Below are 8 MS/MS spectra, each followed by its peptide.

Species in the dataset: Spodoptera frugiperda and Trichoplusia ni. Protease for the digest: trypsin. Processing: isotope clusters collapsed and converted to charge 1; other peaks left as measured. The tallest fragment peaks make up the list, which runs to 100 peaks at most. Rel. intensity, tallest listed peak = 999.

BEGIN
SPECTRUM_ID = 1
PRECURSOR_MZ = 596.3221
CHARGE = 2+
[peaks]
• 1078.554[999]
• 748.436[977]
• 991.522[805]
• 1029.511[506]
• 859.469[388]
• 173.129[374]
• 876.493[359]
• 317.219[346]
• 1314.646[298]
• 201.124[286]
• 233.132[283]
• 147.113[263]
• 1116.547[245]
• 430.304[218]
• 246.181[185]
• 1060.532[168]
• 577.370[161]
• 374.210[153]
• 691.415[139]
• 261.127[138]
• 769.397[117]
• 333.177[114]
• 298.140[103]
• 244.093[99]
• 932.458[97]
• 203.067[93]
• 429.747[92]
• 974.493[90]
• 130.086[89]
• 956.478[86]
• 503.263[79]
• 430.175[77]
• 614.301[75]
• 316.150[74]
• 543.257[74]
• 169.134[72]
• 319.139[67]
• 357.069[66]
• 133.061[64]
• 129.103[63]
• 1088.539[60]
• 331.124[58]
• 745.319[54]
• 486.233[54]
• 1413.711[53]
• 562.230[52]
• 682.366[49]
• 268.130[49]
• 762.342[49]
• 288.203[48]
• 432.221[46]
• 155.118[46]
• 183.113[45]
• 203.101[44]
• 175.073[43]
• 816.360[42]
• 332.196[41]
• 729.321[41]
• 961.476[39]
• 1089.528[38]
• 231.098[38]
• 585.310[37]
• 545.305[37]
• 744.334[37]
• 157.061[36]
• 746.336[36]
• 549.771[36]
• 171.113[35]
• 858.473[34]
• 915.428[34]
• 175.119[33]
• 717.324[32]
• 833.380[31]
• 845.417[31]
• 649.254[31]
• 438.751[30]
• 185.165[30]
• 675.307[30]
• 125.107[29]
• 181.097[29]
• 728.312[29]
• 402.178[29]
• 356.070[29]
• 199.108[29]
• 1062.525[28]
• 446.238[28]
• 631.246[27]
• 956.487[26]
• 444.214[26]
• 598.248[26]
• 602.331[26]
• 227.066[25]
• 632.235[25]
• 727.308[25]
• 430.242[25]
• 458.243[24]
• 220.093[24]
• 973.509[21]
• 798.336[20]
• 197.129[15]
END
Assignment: LSDQGNFLAVK - very high
Modifications: none; Intensity explained: 60%; From protein: UBX domain-containing protein 4 (LOC113504322, A0A7E5WNQ9); Observed mass: 1190.630 Da; Order not shown by the fragments: none
Assignments:
1078.554  y_10
748.436  y_7
991.522  y_9
859.469  y_8-17
173.129  a_2
876.493  y_8
317.219  y_3
201.124  b_2
147.113  y_1
430.304  y_4
246.181  y_2
577.370  y_5
691.415  y_6
298.140  b_3-18
244.093  internal DQ
203.067  internal SD
974.493  y_9-17
130.086  y_1-17
316.150  b_3
319.139  internal GNF
129.103  y_1-18
331.124  internal SDQ
745.319  b_7-17
762.342  b_7
183.113  b_2-18
175.073  internal SD-28
332.196  internal FLA
744.334  b_7-18
171.113  internal AV
438.751  y_8^2+
446.238  internal NFLA
444.214  b_4
598.248  b_6-17
430.242  y_8-17^2+
973.509  y_9-18

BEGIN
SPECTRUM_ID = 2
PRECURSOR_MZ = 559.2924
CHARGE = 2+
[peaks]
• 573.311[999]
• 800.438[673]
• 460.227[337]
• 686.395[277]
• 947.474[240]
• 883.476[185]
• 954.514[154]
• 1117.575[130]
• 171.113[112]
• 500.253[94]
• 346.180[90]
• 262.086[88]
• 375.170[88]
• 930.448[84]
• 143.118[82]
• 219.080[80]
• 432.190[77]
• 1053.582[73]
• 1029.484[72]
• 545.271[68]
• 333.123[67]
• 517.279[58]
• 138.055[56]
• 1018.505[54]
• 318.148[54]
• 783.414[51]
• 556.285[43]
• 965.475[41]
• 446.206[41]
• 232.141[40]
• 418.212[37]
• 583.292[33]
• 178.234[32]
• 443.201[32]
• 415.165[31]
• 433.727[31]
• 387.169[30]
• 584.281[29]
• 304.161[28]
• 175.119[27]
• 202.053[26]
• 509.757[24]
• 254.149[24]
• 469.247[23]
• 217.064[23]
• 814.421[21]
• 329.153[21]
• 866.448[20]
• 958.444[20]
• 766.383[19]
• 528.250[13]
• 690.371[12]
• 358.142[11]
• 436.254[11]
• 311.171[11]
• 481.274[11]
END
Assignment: VAM(+15.99)NILNNGR - very high
Modifications: oxidation on M3; Intensity explained: 85%; Observed mass: 1116.570 Da; Order not shown by the fragments: none
Assignments:
573.311  y_5
800.438  y_7
460.227  y_4
686.395  y_6
947.474  y_8
883.476  y_8-64
954.514  y_9-64
1117.575  precursor
171.113  b_2
346.180  y_3
262.086  internal M(+15.99)N
375.170  internal M(+15.99)NI
930.448  y_8-17
143.118  a_2
219.080  internal AM(+15.99)
432.190  b_4
545.271  b_5
333.123  internal AM(+15.99)N
517.279  a_5
1018.505  y_9
318.148  b_3
783.414  y_7-17
556.285  y_5-17
446.206  internal AM(+15.99)NI
232.141  y_2
443.201  y_4-17
415.165  b_4-17
175.119  y_1
509.757  y_9^2+
254.149  b_3-64
329.153  y_3-17
528.250  b_5-17
481.274  b_5-64

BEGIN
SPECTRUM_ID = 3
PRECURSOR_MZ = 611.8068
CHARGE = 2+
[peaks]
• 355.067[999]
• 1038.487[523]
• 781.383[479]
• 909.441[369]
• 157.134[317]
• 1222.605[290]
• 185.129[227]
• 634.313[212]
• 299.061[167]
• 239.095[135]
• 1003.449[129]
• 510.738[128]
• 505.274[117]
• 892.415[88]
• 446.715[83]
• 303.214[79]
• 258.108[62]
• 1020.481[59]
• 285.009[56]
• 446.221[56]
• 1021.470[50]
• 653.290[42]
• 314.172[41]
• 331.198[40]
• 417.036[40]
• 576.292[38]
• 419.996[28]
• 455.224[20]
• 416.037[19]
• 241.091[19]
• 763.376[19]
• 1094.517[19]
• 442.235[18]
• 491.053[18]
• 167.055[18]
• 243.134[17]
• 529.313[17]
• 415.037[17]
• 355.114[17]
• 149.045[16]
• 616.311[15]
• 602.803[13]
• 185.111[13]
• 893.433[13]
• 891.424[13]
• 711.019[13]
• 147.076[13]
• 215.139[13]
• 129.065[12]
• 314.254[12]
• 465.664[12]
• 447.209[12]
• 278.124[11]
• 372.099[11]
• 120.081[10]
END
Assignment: ALEQFESDRK - very high
Modifications: none; Intensity explained: 64%; From protein: Large ribosomal subunit protein uL30m (LOC113494488, A0A7E5VK32); Observed mass: 1221.599 Da; Order not shown by the fragments: S7-D8, R9-K10
Assignments:
1038.487  y_8
781.383  y_6
909.441  y_7
157.134  a_2
1222.605  precursor
185.129  b_2
634.313  y_5
510.738  y_8-18^2+
505.274  y_4
892.415  y_7-17
446.715  y_7-17^2+
303.214  y_2
258.108  internal EQ
1020.481  y_8-18
446.221  y_7-18^2+
1021.470  y_8-17
314.172  b_3
576.292  y_9^2+
455.224  y_7^2+
763.376  y_6-18
442.235  b_4
243.134  internal LE
616.311  y_5-18
602.803  precursor-18^2+
891.424  y_7-18
215.139  internal LE-28
120.081  imm F

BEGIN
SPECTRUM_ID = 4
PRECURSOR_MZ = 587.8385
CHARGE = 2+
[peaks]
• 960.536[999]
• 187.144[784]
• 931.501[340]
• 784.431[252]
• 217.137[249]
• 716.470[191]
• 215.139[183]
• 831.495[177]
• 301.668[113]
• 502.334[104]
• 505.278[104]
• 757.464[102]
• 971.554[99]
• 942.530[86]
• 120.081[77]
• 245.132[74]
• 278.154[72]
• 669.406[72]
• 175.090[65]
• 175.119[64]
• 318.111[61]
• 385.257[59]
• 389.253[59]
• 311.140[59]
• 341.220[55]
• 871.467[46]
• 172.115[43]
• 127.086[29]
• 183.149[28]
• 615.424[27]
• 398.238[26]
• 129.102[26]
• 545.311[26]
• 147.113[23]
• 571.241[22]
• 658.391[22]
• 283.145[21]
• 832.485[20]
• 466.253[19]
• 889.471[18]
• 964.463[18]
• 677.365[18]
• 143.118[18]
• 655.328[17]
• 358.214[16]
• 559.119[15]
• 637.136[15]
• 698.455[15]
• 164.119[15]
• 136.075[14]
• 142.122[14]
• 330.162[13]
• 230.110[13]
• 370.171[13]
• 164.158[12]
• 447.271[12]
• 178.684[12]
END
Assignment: TIEDTLLTIR - very high
Modifications: none; Intensity explained: 53%; Observed mass: 1173.662 Da; Order not shown by the fragments: T1-I2, T8-I9
Assignments:
960.536  y_8
187.144  a_2
716.470  y_6
215.139  b_2
831.495  y_7
502.334  y_4
942.530  y_8-18
175.119  y_1
389.253  y_3
615.424  y_5
655.328  b_6-18
698.455  y_6-18

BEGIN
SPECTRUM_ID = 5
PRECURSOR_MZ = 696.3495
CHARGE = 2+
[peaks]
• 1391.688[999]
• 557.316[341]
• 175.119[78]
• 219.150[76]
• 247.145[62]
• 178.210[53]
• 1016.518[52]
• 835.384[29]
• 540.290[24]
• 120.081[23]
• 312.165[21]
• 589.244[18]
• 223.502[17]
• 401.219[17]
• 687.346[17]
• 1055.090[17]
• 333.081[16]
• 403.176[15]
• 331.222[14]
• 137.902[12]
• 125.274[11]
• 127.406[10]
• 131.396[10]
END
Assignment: FVEGSSLDPERR - high
Modifications: none; Intensity explained: 89%; Observed mass: 1390.684 Da; Order not shown by the fragments: F1-V2, G4-D8, P9-E10
Assignments:
1391.688  precursor
557.316  y_4
175.119  y_1
219.150  a_2
247.145  b_2
1016.518  y_9
835.384  b_8
540.290  y_4-17
120.081  imm F
687.346  precursor-18^2+
331.222  y_2

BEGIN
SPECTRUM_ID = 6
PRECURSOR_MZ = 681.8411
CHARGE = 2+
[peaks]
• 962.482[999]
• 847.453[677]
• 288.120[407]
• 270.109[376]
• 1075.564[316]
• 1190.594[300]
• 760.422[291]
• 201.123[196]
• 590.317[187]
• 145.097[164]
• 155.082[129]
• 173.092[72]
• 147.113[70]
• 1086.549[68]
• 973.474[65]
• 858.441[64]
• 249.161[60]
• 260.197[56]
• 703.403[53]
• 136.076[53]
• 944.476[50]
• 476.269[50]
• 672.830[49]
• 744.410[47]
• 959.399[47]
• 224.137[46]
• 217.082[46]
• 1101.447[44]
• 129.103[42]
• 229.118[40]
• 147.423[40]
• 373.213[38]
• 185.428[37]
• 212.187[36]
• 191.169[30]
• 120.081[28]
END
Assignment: ATDLDSGINSELK - very high
Modifications: none; Intensity explained: 87%; From protein: Cadherin-87A (LOC113493375, A0A7E5VFQ9); Observed mass: 1361.668 Da; Order not shown by the fragments: A1-T2, S10-E11
Assignments:
962.482  y_9
847.453  y_8
288.120  b_3
270.109  b_3-18
1075.564  y_10
1190.594  y_11
760.422  y_7
201.123  internal DL-28
590.317  y_5
145.097  a_2
155.082  b_2-18
173.092  b_2
147.113  y_1
260.197  y_2
703.403  y_6
944.476  y_9-18
476.269  y_4
672.830  precursor-18^2+
217.082  internal TD
129.103  y_1-18
229.118  internal DL

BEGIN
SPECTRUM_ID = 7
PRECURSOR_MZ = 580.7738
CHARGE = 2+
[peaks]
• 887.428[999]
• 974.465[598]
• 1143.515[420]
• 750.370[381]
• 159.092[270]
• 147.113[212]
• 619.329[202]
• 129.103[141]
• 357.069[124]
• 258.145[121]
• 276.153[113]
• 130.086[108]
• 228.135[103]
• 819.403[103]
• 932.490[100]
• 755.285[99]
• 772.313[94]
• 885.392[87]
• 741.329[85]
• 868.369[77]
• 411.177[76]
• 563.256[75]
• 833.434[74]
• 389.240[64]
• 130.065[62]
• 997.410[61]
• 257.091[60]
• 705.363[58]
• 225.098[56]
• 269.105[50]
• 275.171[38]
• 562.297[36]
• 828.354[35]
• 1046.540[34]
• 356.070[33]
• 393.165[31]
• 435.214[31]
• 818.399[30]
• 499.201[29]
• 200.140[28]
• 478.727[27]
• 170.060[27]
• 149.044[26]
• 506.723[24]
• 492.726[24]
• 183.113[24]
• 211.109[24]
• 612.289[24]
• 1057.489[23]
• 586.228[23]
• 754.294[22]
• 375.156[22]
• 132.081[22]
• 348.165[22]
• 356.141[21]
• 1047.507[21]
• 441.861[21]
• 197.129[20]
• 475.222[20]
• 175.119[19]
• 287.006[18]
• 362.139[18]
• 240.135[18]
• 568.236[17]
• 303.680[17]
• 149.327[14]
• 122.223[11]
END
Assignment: WSHMTELEK - very high
Modifications: none; Intensity explained: 63%; Observed mass: 1159.533 Da; Order not shown by the fragments: T5-E6
Assignments:
887.428  y_7
974.465  y_8
750.370  y_6
159.092  imm W
147.113  y_1
619.329  y_5
129.103  y_1-18
258.145  y_2-18
276.153  y_2
130.086  y_1-17
772.313  b_6
885.392  b_7
411.177  b_3
389.240  y_3
225.098  internal SH
269.105  internal HM
393.165  b_3-18
435.214  y_7-18^2+
478.727  y_8-18^2+
754.294  b_6-18
356.141  internal SHM
475.222  internal MTEL
362.139  internal MTE

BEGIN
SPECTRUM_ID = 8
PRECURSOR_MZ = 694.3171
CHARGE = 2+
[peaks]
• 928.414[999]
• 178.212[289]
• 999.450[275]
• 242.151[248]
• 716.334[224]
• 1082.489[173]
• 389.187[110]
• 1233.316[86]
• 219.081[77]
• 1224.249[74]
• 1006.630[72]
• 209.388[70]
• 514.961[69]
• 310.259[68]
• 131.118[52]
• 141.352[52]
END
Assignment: IQM(+15.99)APDSGGQPDR - high
Modifications: oxidation on M3; Intensity explained: 72%; Observed mass: 1386.620 Da; Order not shown by the fragments: I1-Q2, P5-D6, S7-R13
Assignments:
928.414  y_9
999.450  y_10
242.151  b_2
716.334  y_7
1082.489  y_11-64
389.187  b_3
219.081  internal M(+15.99)A